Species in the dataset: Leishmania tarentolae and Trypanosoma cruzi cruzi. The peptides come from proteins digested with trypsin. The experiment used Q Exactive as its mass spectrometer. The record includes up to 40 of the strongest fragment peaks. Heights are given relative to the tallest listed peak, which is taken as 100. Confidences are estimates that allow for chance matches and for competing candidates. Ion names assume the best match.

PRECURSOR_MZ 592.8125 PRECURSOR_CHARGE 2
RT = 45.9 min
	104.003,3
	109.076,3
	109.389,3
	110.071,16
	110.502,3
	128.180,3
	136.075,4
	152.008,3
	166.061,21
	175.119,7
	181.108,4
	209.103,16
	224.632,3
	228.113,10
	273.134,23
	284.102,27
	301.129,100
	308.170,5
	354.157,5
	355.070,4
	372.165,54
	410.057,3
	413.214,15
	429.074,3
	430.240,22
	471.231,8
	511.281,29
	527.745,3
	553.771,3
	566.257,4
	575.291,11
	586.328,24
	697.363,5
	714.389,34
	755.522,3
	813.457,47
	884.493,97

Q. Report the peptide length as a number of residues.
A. 11 residues long.

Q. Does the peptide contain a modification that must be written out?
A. No.

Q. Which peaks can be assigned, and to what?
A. 110.071 [Imm-H]; 136.075 [Imm-Y]; 175.119 [y1]; 181.108 [internal HA-CO]; 209.103 [internal HA]; 273.134 [a2]; 301.129 [b2]; 308.170 [internal HAV]; 354.157 [b3-H2O]; 372.165 [b3]; 413.214 [y4-NH3]; 430.240 [y4]; 471.231 [b4]; 511.281 [y10++]; 586.328 [y6]; 697.363 [y7-NH3]; 714.389 [y7]; 813.457 [y8]; 884.493 [y9]

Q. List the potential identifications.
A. YHAVQGVPGTR
How sure: 0.99

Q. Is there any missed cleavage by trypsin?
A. None present.